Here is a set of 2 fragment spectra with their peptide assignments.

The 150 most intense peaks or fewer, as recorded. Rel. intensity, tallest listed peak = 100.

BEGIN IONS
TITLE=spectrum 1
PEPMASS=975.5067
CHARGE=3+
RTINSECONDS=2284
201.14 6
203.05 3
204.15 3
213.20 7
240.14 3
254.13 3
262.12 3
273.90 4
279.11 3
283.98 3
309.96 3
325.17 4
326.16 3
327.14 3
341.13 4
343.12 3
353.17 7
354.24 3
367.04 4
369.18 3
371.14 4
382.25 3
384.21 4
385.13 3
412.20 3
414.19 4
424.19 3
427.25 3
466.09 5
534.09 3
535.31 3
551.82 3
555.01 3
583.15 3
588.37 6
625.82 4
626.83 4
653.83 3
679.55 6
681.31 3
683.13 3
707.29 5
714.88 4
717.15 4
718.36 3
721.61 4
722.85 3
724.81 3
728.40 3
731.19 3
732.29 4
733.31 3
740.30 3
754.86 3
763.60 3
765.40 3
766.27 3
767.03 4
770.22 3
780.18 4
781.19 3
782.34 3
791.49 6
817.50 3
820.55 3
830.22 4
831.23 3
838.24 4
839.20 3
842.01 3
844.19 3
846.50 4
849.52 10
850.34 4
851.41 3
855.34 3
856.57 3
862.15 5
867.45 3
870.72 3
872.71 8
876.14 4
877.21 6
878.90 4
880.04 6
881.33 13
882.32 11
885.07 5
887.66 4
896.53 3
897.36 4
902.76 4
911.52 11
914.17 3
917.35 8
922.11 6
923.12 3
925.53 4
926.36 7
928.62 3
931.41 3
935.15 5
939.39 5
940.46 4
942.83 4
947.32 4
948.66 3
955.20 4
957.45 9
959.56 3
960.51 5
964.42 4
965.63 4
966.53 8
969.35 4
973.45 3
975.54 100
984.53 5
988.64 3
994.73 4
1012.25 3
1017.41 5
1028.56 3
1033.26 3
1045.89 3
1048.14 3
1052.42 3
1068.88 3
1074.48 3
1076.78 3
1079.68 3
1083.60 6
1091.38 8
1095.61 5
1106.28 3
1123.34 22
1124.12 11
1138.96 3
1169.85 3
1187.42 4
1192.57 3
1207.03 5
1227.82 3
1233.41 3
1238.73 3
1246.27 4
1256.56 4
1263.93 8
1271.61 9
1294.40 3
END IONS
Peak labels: 353.17: b7++, 1123.34: b22++, 872.71: b26+++
Best match: LMASKSSATVFQNPMGIIPSSPKNAGYK (confidence 85%)
PTMs: none | Calculated mass: 2923.4936 Da | Source protein: Nuclear receptor-interacting protein 1 (NRIP1, P48552) | Protein positions: 336-363 | Taxon: Homo sapiens | Order taken from the database: L1-S7, A8-P22, K23-G26, Y27-K28

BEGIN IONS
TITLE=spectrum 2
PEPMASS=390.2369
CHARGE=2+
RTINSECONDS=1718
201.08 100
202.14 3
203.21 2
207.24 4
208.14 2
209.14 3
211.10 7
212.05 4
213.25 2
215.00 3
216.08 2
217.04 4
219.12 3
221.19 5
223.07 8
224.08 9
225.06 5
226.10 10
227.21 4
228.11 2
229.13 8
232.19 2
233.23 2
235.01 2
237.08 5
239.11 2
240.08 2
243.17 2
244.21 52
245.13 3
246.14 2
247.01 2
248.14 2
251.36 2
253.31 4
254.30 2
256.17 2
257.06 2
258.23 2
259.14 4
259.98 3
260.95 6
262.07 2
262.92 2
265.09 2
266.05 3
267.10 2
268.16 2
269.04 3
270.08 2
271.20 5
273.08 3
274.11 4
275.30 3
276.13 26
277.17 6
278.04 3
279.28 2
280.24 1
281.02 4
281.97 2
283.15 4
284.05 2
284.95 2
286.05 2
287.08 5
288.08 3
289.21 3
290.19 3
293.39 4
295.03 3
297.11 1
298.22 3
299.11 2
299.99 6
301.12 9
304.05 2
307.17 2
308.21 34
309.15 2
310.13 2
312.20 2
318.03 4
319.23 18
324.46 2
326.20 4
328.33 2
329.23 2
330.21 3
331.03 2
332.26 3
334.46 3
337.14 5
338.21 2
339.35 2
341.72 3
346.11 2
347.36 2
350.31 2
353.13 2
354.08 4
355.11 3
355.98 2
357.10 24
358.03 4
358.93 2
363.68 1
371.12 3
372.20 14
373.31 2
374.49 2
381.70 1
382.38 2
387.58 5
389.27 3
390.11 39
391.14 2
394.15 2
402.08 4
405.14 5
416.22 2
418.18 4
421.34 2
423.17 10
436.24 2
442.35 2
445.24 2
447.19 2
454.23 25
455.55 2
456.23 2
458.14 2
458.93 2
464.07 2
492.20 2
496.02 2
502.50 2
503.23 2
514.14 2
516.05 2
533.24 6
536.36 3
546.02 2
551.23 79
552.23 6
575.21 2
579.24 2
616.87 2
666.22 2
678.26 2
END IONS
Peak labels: 244.21: y2, 357.10: y3, 454.23: y4, 551.23: y5, 276.13: y5++, 229.13: b2, 326.20: b3, 423.17: b4, 226.10: y2-H2O, 308.21: b3-H2O, 201.08: a2, 358.03: y3 iso1, 552.23: y5 iso1
Best match: DLPPLPK (confidence 99%)
PTMs: none | Calculated mass: 778.4589 Da | Source protein: Inter-alpha-trypsin inhibitor heavy chain H5 (ITIH5, Q86UX2) | Protein positions: 288-294 | Taxon: Homo sapiens | Order taken from the database: D1-L2, P6-K7

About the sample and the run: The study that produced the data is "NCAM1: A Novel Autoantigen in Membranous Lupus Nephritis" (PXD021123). The sample was sourced from Homo sapiens. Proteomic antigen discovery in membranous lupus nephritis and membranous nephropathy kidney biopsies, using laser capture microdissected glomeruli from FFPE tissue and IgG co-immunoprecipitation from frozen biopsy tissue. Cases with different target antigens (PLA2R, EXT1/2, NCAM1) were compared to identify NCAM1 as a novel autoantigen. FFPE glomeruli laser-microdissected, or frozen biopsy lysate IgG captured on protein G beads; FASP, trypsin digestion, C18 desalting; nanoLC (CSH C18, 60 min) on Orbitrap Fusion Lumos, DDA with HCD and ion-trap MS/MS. Proteolysis: trypsin. The instrument was Orbitrap Fusion Lumos, and the fragmentation method was HCD. Low-resolution MS/MS; allow 0.5 m/z on fragment masses.